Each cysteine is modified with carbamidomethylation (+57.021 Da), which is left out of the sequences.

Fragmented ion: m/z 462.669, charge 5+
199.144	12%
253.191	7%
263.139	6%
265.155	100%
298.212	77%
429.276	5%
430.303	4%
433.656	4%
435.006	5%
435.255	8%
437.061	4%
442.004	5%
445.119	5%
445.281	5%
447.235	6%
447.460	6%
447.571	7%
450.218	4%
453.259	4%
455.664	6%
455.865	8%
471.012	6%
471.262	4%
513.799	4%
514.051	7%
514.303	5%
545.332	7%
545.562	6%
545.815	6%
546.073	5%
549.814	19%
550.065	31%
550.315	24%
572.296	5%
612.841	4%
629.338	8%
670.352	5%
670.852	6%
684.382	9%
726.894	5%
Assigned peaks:
ion	m/z
y(4)	430.303
y(5) +D	545.332
y(8)^2+ +KAL	429.276
b(10)^2+	612.841
b(11)^2+ +D	670.352
b(11)^3+	447.235
b(12)^2+ +L	726.894
b(11)^3+ iso1	447.571
b(11)^2+ iso1	670.852
Assignment: (ac)-SKSKPQLREQDLKALDVAKL (confidence 85%)
Mods: acetylation on the N-terminus
Chemical formula: C101H177N29O32
Calculated monoisotopic mass: 2308.3114 Da
Intensity explained: 11%
Bond coverage: 5 of 19
Source protein: Elongation factor Tu, chloroplastic (CHLRE_02g098450v5, A8I232)
Protein positions: 2-21
Precursor neutral mass: 2308.309 Da
Order not shown by the fragments: S1-Q10, K13-L15, V17-L20

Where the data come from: The material is from Chlamydomonas reinhardtii. Co-fractionation and crosslinking mass spectrometry to discover conserved protein complexes in Chlamydomonas reinhardtii. A native cell extract was separated by size exclusion chromatography. Each fraction was crosslinked with DSSO and digested with trypsin or chymotrypsin, and each digest was run twice. Sample details: run type: fraction series; strain: UTEX 90; material: whole-cell native extract; treatment: DSSO crosslinking (0.5 mM, 1 hour); extract: size exclusion chromatography fraction of native extract; fraction: SEC fraction 14. The digest was prepared with chymotrypsin. Instrument: Orbitrap Fusion Lumos (fragmentation by CID).